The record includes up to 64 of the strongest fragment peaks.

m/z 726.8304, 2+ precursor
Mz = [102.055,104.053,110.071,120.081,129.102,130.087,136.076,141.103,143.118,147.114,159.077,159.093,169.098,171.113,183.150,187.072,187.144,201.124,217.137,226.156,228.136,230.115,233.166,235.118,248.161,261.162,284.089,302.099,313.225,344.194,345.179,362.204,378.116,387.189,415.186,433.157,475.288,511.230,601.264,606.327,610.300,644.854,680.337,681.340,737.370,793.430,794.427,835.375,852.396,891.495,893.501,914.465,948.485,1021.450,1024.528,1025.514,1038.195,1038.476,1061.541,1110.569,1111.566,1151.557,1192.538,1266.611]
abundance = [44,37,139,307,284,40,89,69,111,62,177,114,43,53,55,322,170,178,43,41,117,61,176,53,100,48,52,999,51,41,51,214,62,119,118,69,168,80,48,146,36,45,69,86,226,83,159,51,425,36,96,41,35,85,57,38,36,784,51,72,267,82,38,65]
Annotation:
ion	m/z
y1 +K	147.114
y2 +T	248.161
y3 +N	362.204
y4 +L	475.288
y5 +M	606.327
y6 +M	737.370
y7 +D	852.396
y8 +W	1038.476
y9 +I	1151.557
b2 +DA	187.072
b3 +D	302.099
b4 +I	415.186
b5 +W	601.264
y1-18	129.102
y1-17	130.087
y3-18	344.194
y3-17	345.179
y7-17	835.375
y8-17	1021.450
y8-17^2	511.230
b3-18	284.089
a2	159.077
a4	387.189
int(LN)	228.136
int(DMM)	378.116
int(WDM)	433.157
immonium M	104.053
immonium W	159.093
Best hit: DADIWDMMLNTK - very high, 99%
PTMs: none
Chemical formula: C62H97N15O21S2
Monoisotopic mass: 1451.6425 Da
Precursor mass error: +2.6 ppm
Explained intensity: 63%
Bond coverage: 10 of 11
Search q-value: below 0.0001
Species: Methanococcus maripaludis
Measured neutral mass: 1451.646 Da

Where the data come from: The study's record names Nitratidesulfovibrio vulgaris str. Hildenborough and Methanococcus maripaludis S2. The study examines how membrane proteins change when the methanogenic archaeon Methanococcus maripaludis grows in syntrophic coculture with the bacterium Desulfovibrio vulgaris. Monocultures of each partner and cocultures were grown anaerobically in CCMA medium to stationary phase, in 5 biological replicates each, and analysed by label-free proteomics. Sample details: treatment: monoculture; material: whole cells; medium: CCMA medium, anaerobic, 37 °C; time: stationary phase. The protease here was trypsin. These are HCD spectra acquired on Orbitrap Exploris 480.